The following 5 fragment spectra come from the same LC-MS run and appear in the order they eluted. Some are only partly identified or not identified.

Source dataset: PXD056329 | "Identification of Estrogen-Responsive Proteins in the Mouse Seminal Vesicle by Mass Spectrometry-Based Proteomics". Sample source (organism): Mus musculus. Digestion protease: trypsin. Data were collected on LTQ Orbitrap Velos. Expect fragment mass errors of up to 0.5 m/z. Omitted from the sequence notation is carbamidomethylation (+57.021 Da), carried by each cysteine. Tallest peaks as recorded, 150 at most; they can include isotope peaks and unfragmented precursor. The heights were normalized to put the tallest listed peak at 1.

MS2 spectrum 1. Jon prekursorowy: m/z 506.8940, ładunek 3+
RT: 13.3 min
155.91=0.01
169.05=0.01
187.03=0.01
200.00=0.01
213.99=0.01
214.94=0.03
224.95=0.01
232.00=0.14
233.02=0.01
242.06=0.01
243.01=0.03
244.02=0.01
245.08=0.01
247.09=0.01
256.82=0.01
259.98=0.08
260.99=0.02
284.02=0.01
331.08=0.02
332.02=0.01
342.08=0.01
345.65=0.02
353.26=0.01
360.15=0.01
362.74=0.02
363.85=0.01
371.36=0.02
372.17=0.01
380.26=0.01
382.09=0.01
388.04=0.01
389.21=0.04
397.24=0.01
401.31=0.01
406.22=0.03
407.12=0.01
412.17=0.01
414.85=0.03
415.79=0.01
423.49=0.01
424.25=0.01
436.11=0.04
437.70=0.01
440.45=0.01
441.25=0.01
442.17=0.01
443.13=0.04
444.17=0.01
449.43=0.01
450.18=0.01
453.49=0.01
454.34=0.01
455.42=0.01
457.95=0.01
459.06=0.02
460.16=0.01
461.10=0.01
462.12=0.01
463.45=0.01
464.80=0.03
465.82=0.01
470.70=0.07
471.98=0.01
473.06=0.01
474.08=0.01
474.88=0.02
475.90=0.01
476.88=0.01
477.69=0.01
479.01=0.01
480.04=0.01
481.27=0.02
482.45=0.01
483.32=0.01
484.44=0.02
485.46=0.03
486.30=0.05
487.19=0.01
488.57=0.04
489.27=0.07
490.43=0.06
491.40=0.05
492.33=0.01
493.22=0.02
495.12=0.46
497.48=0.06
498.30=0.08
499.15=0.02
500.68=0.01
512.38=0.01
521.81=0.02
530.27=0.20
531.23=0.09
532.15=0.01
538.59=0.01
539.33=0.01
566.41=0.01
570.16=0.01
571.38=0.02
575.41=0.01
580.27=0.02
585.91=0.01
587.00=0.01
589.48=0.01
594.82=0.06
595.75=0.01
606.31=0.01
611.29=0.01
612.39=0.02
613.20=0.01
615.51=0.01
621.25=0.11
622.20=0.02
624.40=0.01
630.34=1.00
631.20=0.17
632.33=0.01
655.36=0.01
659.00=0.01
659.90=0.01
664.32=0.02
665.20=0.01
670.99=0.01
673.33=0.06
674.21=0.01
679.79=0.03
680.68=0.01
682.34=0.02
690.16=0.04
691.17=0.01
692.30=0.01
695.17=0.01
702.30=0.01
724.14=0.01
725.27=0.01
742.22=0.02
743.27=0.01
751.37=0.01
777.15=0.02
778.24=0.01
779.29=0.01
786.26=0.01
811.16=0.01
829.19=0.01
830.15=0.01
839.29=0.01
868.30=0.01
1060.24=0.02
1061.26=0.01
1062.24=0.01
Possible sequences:
* CVAKPGESCSTVSH	99%
Formula: C60H99N19O23S2; Intensity explained: 56%; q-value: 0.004; Residues the ladder does not order: K4-E7, T11-V12, S13-H14
Ion assignments: 243.01 y2; 443.13 y4; 530.27 y5; 690.16 y6; 345.65 y6^2; 777.15 y7; 389.21 y7^2; 594.82 y11^2; 630.34 y12^2; 679.79 y13^2; 259.98 b2; 331.08 b3; 742.22 b7; 495.12 b9^2; 621.25 y12-H2O^2; 406.22 b8-H2O^2; 580.27 b11-H2O^2; 232.00 a2; 444.17 y4 13C; 531.23 y5 13C; 691.17 y6 13C; 743.27 b7 13C; 778.24 y7 13C

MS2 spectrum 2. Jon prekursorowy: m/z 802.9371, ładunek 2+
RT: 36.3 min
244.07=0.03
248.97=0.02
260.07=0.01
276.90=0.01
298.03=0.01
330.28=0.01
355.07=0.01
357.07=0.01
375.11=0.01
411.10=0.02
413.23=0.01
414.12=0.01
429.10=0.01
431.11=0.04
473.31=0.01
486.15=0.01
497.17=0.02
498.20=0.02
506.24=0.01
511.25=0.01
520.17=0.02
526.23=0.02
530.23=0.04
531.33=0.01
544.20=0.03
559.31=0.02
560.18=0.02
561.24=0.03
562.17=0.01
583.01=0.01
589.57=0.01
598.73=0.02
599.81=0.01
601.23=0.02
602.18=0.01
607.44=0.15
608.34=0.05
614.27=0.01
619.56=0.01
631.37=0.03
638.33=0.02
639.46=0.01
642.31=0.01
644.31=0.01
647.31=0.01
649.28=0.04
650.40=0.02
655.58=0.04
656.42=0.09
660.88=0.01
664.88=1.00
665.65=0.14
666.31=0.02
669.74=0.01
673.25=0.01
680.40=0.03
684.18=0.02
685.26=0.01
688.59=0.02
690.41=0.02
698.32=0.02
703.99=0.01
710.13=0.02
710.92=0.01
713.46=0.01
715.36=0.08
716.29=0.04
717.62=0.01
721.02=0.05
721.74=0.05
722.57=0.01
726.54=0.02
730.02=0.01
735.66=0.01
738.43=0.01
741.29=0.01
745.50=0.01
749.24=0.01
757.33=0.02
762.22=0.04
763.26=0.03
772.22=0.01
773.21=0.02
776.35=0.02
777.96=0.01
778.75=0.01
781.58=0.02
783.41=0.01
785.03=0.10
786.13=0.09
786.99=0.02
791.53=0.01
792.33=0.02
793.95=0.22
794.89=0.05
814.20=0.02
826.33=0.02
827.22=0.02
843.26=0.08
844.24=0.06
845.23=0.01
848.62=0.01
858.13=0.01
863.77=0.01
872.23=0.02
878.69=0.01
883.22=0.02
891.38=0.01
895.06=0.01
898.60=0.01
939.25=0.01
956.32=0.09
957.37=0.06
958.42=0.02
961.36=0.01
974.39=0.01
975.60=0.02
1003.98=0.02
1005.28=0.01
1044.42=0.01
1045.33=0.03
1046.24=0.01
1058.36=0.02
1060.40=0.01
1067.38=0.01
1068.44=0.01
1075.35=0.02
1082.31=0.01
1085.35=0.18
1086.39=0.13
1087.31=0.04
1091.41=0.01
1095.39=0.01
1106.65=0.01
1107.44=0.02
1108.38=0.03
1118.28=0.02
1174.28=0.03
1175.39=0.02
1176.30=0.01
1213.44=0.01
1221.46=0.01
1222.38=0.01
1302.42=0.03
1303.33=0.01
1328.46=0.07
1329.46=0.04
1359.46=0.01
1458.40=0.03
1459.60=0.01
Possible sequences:
* YIN(+0.98)KEIQNAVQGVK	98%
Formula: C71H117N19O23; Intensity explained: 51%; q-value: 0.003; Residues the ladder does not order: Y1-I2, G12-V13
Ion assignments: 431.11 y4; 530.23 y5; 601.23 y6; 715.36 y7; 843.26 y8; 956.32 y9; 1085.35 y10; 607.44 y11^2; 1328.46 y12; 664.88 y12^2; 520.17 b4; 649.28 b5; 762.22 b6; 1174.28 b10; 1302.42 b11; 1458.40 b13; 793.95 precursor-H2O^2; 531.33 y5 13C; 602.18 y6 13C; 650.40 b5 13C; 716.29 y7 13C; 957.37 y9 13C; 1086.39 y10 13C; 1175.39 b10 13C; 1303.33 b11 13C; 1329.46 y12 13C; 1459.60 b13 13C

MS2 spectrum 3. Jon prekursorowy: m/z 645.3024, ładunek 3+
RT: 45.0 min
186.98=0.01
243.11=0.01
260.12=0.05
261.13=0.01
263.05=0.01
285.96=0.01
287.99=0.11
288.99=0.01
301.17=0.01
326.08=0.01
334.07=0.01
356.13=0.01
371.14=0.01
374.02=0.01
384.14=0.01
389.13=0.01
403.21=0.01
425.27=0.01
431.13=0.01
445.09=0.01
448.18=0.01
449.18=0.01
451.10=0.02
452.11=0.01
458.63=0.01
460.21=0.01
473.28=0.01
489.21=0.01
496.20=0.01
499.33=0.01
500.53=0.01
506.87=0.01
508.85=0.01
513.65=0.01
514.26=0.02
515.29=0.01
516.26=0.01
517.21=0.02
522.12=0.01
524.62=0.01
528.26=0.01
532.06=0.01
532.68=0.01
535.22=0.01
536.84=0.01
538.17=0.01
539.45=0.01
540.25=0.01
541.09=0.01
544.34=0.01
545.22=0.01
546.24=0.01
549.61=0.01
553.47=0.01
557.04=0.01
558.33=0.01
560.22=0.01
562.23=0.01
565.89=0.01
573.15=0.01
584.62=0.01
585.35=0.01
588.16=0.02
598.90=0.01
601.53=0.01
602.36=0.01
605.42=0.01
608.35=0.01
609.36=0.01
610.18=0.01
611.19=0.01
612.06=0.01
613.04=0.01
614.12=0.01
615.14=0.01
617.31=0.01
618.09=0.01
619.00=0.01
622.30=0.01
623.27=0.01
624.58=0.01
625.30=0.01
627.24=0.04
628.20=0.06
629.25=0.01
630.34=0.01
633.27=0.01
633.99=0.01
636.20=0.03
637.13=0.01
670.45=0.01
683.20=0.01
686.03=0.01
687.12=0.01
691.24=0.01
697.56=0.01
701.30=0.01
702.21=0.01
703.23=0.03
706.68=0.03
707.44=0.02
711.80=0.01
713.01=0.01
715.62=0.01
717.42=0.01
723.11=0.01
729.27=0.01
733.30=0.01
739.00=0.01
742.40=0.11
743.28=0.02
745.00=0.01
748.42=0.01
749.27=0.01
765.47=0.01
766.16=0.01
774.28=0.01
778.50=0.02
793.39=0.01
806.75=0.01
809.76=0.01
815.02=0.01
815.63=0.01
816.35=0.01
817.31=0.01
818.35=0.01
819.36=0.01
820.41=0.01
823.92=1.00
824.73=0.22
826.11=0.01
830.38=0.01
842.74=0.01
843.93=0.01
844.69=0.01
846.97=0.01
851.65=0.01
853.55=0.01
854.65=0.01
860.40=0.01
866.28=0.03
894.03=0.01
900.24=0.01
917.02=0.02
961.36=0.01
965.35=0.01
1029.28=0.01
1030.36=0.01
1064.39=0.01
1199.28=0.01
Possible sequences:
* TWYAN(+0.98)EIHNLQDAETK	75%
* TWYANEIHN(+0.98)LQDAETK	15%
The peaks do not settle the modification site.
Ion assignments for the first candidate: 706.68 y12^2; 742.40 y13^2; 823.92 y14^2; 287.99 b2; 260.12 a2

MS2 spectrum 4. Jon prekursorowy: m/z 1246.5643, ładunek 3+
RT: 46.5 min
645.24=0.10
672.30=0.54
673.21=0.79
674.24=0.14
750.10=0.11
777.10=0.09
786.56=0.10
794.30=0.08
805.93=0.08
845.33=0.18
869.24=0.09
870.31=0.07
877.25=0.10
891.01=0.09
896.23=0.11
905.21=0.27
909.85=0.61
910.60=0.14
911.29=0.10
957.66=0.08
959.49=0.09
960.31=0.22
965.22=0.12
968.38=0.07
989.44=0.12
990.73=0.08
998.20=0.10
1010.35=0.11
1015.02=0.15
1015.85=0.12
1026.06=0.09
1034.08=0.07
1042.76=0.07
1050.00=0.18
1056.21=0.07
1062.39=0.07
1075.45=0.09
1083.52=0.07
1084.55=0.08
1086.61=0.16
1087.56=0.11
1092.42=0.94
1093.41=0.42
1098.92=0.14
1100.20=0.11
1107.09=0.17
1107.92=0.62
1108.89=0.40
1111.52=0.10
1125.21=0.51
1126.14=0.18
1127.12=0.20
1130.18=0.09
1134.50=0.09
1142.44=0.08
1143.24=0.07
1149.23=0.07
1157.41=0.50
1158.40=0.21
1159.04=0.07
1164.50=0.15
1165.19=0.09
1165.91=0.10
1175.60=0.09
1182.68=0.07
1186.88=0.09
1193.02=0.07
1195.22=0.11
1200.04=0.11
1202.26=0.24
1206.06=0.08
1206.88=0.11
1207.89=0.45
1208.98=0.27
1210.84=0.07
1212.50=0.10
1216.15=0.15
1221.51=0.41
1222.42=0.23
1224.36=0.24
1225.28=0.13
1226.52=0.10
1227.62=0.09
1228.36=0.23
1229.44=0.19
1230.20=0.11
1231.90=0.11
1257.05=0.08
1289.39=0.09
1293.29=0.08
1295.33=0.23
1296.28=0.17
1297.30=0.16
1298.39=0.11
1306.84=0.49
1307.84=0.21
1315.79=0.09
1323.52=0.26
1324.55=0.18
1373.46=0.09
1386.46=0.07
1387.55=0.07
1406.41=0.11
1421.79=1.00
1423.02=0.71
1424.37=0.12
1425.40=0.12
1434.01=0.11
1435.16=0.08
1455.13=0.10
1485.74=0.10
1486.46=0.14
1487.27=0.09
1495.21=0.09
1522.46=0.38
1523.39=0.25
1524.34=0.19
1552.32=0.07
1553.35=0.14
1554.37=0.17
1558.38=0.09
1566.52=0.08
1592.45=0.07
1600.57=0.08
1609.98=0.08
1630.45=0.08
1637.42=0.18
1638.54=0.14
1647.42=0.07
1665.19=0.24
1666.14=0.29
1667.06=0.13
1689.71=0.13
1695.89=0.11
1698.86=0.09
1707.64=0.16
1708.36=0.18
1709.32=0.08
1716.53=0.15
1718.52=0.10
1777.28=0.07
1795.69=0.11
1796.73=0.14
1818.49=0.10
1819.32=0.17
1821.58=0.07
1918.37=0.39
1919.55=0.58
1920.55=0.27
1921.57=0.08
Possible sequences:
* DMTN(+0.98)GSCKPVNTFVHEPLADVQAVCSQENVTCK at M+1	85%
* something else	15%
Formula: C154H246N44O56S4; Intensity explained: 32%; Residues the ladder does not order: M2-K8, P9-V10, N11-T12, A19-D20, S26-Q27, E28-V30, T31-C32
Ion assignments: 750.10 y6; 965.22 y8; 1125.21 y9; 1224.36 y10; 1295.33 y11; 1522.46 y13; 1821.58 y16; 911.29 y16^2; 1142.44 y20^2; 1216.15 y21^2; 1323.52 y23^2; 1421.79 y25^2; 1207.89 y32^3; 1552.32 b14; 1689.71 b15; 845.33 b15^2; 1818.49 b16; 909.85 b16^2; 1015.02 b18^2; 1107.92 b20^2; 1157.41 b21^2; 1221.51 b22^2; 1257.05 b23^2; 1306.84 b24^2; 1386.46 b25^2; 1665.19 b30^2; 1795.69 b32^2; 1289.39 b12-NH3; 1126.14 y9 13C; 1225.28 y10 13C; 1296.28 y11 13C; 1523.39 y13 13C

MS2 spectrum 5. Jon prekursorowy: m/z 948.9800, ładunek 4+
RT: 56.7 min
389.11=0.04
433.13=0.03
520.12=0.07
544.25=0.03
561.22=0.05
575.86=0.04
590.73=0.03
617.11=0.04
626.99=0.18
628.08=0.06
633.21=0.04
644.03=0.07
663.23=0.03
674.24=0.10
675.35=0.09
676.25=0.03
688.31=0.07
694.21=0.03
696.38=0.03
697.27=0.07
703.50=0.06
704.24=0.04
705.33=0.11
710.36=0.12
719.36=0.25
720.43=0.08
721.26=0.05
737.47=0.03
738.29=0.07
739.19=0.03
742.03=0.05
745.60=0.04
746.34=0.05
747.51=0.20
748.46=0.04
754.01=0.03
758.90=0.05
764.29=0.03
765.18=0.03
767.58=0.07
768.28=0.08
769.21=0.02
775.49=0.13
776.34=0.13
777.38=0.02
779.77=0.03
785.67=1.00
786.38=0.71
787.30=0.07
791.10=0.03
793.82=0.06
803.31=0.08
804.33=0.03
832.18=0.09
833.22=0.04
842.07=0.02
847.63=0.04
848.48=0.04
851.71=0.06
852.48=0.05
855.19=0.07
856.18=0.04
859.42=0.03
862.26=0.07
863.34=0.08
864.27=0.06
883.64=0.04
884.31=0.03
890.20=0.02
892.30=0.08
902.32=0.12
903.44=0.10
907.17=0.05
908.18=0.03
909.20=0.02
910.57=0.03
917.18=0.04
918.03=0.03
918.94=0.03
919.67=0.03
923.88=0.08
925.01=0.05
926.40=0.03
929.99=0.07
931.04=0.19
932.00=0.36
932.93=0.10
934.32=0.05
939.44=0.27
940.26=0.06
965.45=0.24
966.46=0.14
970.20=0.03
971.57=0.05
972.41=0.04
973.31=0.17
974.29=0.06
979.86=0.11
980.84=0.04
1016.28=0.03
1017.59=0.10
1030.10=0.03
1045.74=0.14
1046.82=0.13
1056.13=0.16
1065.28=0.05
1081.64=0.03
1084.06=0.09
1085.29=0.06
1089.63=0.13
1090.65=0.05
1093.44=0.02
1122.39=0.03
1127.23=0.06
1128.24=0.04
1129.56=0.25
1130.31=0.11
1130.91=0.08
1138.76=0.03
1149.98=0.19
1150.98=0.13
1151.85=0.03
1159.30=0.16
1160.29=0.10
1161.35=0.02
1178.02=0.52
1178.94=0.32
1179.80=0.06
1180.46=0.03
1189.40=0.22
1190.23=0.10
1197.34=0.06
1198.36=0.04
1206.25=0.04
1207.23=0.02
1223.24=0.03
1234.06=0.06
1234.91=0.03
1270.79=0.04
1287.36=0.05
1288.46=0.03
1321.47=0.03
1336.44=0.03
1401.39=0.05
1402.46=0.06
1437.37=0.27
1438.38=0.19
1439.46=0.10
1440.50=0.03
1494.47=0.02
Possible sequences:
* LIDALESHRDTWPPACPPLEPAKLNDIDGFFTR at M+1	99%
Formula: C171H259N45O51S; Intensity explained: 29%; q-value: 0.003; Residues the ladder does not order: L1-L5, E6-W12, P14-A15, P17-E20, P21-D28, G29-R33
Ion assignments: 965.45 y17^2; 1045.74 y18^2; 1129.56 y20^2; 1178.02 y21^2; 785.67 y21^3; 1089.63 y28^3; 719.36 b12^2; 768.28 b13^2; 932.00 b16^2; 1149.98 b20^2; 1056.13 b28^3; 747.51 y13^2 or y20-H2O^3; 1189.40 y31^3 or b21-H2O^2